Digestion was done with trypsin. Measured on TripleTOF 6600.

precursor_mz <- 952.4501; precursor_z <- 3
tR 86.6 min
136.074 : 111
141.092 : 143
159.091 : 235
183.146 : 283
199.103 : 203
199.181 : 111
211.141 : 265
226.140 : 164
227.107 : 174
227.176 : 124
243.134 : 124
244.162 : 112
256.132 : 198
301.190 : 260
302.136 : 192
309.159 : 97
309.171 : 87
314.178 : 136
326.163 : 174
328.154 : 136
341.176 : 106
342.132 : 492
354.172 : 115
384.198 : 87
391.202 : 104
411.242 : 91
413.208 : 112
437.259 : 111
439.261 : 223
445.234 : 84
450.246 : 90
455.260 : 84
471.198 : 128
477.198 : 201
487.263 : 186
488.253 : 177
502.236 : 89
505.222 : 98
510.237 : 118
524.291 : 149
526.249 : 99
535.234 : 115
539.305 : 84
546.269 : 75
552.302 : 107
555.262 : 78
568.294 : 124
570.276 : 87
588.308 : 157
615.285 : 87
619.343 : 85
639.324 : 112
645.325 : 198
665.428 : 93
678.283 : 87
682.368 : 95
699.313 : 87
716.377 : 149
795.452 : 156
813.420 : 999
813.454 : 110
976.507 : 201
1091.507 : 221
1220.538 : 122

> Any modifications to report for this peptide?
No.

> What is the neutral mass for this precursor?
By the relation M = (m/z − 1.00728) × 3, M is 2854.328 Da.

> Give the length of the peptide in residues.
Number of residues: 26.

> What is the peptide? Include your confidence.
ILDPILEAWDADGEPEDYPAGTWGPK
Estimated probability: 0.99

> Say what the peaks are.
813.420 is y8, 301.190 is y3, 159.091 is imm W, 439.261 is b4, 1091.507 is y10, 976.507 is y9, 645.325 is y6, 487.263 is y4, 588.308 is y5, 716.377 is y7, 227.176 is b2, 1220.538 is y11, 244.162 is y2, 136.074 is imm Y, 199.181 is a2, 665.428 is b6, 546.269 is y10²⁺